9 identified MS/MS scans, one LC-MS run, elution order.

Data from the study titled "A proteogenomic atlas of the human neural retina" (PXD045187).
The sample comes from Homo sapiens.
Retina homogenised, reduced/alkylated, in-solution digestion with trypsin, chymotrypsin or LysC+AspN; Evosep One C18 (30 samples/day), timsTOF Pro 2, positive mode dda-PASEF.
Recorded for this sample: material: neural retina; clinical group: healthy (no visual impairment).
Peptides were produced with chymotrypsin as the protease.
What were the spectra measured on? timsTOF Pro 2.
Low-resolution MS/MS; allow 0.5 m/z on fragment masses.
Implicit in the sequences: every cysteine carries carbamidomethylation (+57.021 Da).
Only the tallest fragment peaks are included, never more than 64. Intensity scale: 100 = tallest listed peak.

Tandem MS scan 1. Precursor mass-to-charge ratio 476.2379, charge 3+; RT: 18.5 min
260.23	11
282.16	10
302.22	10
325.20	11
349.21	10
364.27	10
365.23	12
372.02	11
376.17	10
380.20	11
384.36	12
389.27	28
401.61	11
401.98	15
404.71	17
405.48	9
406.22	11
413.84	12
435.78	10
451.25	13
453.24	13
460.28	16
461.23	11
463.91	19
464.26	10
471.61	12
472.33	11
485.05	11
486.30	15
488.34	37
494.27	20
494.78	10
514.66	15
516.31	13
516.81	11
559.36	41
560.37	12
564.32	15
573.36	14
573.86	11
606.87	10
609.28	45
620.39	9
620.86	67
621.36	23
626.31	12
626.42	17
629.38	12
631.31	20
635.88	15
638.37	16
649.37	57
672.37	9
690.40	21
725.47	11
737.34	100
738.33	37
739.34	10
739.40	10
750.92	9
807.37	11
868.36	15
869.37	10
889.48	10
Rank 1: LHNEDQMAVEKL
Probability correct: 99%
Monoisotopic mass: 1425.6922 Da | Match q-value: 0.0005 | Order taken from the database: L1-N3, K11-L12
Fragment assignments: 737.34 [b6], 609.28 [b5], 559.36 [y5], 738.33 [b6 isotope], 488.34 [y4], 389.27 [y3], 690.40 [y6], 494.27 [b4], 868.36 [b7], 365.23 [b3], 560.37 [y5 isotope], 260.23 [y2], 869.37 [b7 isotope]

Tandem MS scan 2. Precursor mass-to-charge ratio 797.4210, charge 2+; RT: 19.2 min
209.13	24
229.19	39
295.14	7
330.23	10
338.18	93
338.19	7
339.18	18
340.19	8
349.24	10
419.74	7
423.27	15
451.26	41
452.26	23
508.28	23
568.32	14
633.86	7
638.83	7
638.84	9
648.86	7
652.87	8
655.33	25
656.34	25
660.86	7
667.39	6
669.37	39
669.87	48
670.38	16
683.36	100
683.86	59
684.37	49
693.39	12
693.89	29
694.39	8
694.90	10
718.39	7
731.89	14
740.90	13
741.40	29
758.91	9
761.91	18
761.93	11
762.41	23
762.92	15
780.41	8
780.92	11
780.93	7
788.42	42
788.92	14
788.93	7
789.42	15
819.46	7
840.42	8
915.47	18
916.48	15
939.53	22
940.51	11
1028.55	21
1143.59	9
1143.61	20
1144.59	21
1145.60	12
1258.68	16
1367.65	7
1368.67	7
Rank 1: AHEIGFGSKVTTHPL
Probability correct: 99%
Monoisotopic mass: 1592.8311 Da | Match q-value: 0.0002 | Order taken from the database: G7-K9, T11-H13
Fragment assignments: 683.36 [b13^2], 338.18 [b3], 788.42 [parent-18^2], 451.26 [b4], 229.19 [y2], 655.33 [b6], 209.13 [b2], 508.28 [b5], 939.53 [y9], 1143.61 [y11], 761.91 [y14^2], 423.27 [a4], 568.32 [y5], 731.89 [b14^2], 693.39 [y13^2], 940.51 [y9 isotope], 349.24 [y3-17], 1367.65 [y13-18], 667.39 [y6]

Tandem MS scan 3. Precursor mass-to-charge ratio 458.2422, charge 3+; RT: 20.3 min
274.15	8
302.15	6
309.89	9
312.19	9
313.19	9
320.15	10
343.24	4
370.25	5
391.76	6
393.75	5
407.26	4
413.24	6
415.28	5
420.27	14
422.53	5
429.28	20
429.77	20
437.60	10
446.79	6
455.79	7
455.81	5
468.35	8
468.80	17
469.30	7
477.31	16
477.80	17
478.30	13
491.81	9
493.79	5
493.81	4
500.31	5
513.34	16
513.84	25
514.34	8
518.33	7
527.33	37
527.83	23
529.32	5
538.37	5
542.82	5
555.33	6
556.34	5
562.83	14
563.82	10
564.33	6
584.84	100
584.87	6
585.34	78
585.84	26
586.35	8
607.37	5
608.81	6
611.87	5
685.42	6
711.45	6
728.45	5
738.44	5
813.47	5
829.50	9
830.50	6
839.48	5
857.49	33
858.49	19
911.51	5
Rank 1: TAEKRVATPVDW
Probability correct: 99%
Monoisotopic mass: 1371.7147 Da | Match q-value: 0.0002 | Order taken from the database: T1-T8
Fragment assignments: 584.84 [b11^2], 527.33 [b10^2], 857.49 [b8], 429.28 [b8^2], 858.49 [b8 isotope], 468.80 [b9-18^2], 477.80 [b9^2], 420.27 [b8-18^2], 320.15 [y2]

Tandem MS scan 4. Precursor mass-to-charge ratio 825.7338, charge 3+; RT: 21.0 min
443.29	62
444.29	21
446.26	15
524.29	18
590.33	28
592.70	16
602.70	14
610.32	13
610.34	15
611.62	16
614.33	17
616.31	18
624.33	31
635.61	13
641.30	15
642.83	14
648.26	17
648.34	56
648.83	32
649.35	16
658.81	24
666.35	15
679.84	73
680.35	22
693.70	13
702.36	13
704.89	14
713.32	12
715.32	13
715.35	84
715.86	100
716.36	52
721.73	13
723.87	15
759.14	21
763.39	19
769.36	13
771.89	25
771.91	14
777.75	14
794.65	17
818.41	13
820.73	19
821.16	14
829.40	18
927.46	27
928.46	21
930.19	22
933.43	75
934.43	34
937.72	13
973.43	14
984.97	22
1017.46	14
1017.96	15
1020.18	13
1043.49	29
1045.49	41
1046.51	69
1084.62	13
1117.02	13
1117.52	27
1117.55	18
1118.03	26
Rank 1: IEM(+15.99)EQRLEQGQAIDDLM(+15.99)PAQK
Probability correct: 90%
Monoisotopic mass: 2474.1781 Da | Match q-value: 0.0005 | Order taken from the database: I1-E2, E4-E8, Q9-Q11, D15-L16, P18-K21
Fragment assignments: 715.35 [b12^2], 933.43 [y8], 679.84 [b11^2], 1046.51 [y9], 443.29 [y4], 1045.49 [b8], 934.43 [y8 isotope], 1043.49 [y18^2], 590.33 [y5], 1117.52 [y10], 444.29 [y4 isotope], 829.40 [b14^2], 1017.46 [a8 or b17^2], 1117.02 [y19^2], 818.41 [y7]

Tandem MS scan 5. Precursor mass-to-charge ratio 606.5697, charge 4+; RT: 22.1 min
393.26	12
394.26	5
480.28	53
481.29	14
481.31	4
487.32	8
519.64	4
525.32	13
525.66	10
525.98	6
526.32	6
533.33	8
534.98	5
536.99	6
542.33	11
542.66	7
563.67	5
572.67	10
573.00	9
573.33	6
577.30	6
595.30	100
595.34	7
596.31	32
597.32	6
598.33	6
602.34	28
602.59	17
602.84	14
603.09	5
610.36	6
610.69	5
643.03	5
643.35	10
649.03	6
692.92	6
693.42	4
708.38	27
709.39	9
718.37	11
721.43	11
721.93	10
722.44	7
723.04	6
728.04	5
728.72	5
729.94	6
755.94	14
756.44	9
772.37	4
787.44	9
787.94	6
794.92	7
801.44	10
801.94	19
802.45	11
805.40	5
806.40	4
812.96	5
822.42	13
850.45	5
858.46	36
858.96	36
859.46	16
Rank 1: KISGFPKNRVIGSGCNLDSARF
Probability correct: 99%
Monoisotopic mass: 2422.2539 Da | Order taken from the database: K1-F5, P6-G14, A20-F22
Fragment assignments: 595.30 [y5], 480.28 [y4], 858.46 [b16^2], 708.38 [y6], 481.29 [y4 isotope], 822.42 [y7], 393.26 [y3], 721.43 [b14^2], 801.44 [b15^2], 573.00 [b16^3], 709.39 [y6 isotope], 533.33 [b5], 577.30 [y5-18], 805.40 [y7-17]

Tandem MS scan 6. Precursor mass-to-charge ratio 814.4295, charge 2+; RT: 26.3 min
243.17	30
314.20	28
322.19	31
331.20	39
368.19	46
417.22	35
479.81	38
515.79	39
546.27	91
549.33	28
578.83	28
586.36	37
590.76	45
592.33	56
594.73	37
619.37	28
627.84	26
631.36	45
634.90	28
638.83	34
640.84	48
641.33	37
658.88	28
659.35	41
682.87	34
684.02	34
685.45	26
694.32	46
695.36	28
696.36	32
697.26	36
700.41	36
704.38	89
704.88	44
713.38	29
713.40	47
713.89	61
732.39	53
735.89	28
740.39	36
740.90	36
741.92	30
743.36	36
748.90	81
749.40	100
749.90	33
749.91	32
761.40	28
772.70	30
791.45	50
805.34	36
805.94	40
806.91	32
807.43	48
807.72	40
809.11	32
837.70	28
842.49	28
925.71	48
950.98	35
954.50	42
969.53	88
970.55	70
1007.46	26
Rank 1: LESSELPRAVNTQAL
Probability correct: 99%
Monoisotopic mass: 1626.8577 Da | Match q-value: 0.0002 | Order taken from the database: L1-E2, E5-L6, P7-T12, A14-L15
Fragment assignments: 546.27 [y5 or b5], 969.53 [y9], 970.55 [y9 isotope], 659.35 [b6], 331.20 [y3], 641.33 [b6-18], 805.34 [parent-18^2], 417.22 [b4], 243.17 [b2], 713.38 [b13^2], 314.20 [y3-17]

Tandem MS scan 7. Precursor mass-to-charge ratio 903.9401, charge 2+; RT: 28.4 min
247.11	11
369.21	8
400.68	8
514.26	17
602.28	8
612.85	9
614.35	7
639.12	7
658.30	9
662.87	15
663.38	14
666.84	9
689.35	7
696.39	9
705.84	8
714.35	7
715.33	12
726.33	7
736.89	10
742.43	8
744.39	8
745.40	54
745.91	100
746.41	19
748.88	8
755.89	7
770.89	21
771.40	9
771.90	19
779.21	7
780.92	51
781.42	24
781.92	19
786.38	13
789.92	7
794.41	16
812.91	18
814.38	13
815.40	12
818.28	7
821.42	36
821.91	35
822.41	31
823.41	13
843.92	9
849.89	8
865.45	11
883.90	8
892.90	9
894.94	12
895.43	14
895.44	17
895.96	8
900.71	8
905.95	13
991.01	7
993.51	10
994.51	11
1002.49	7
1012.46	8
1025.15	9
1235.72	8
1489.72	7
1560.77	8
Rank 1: MDAPVSGGVGAARSGNLTF
Probability correct: 99%
Monoisotopic mass: 1805.8730 Da | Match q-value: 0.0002 | Order taken from the database: M1-D2, P4-V5, S6-G7, G10-A11, R13-N16
Fragment assignments: 745.40 [y16^2], 780.92 [y17^2], 821.42 [b18^2], 770.89 [b17^2], 514.26 [b5], 794.41 [y7], 786.38 [a9], 814.38 [b9], 894.94 [parent-18^2], 715.33 [b8], 247.11 [b2], 865.45 [y8], 993.51 [y10], 658.30 [b7], 1560.77 [y17], 714.35 [b16^2], 1489.72 [y16]

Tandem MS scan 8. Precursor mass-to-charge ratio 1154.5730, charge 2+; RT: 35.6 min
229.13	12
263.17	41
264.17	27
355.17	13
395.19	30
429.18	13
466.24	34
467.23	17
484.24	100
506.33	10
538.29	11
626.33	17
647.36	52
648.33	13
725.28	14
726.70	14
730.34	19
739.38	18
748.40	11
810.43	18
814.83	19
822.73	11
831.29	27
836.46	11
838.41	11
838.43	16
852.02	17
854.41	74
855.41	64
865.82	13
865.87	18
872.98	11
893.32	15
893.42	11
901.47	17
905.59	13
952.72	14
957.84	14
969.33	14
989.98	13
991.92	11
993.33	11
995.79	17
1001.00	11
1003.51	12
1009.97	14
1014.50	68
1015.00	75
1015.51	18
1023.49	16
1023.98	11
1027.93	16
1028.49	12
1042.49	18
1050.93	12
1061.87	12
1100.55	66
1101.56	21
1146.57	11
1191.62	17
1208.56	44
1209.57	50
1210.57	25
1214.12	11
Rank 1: NNPSAPSSVPSGLPPSATPSTVPF
Probability correct: 90%
Monoisotopic mass: 2307.1383 Da | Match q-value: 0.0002 | Order taken from the database: P3-A5, P6-V9, P10-L13, P15-A17, P19-V22, P23-F24
Fragment assignments: 484.24 [b5], 854.41 [b9], 1100.55 [y11], 647.36 [y6], 1208.56 [b13], 263.17 [y2], 466.24 [b5-18], 395.19 [b4-18], 1101.56 [y11 isotope], 730.34 [y7-18], 1191.62 [b13-17], 648.33 [y6 isotope], 1003.51 [y10], 229.13 [b2], 748.40 [y7], 836.46 [b9-18]

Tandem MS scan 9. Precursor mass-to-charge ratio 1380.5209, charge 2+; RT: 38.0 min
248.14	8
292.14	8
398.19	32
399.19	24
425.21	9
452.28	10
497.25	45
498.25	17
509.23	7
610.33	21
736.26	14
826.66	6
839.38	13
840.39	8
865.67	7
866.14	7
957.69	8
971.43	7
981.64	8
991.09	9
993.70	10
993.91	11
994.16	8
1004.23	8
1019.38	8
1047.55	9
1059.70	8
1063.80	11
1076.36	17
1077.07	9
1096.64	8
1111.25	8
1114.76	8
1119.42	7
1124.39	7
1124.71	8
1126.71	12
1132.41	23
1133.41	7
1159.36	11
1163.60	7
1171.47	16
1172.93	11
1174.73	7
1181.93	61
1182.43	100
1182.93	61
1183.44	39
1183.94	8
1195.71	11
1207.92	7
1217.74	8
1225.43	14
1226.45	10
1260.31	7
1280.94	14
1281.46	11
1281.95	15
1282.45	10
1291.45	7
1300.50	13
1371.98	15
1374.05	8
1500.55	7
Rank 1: TGEGM(+15.99)DEM(+15.99)EFTEAESNMNDLVSEY
Probability correct: 90%
Monoisotopic mass: 2759.0408 Da | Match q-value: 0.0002 | Order taken from the database: T1-E7, M8-F10, E12-A13, S15-M17, N18-D19, S22-Y24
Fragment assignments: 497.25 [y4], 398.19 [y3], 610.33 [y5], 498.25 [y4 isotope], 1171.47 [y10], 736.26 [b7], 839.38 [y7], 1300.50 [y11], 1159.36 [b10], 840.39 [y7 isotope], 1500.55 [y13], 1260.31 [b11]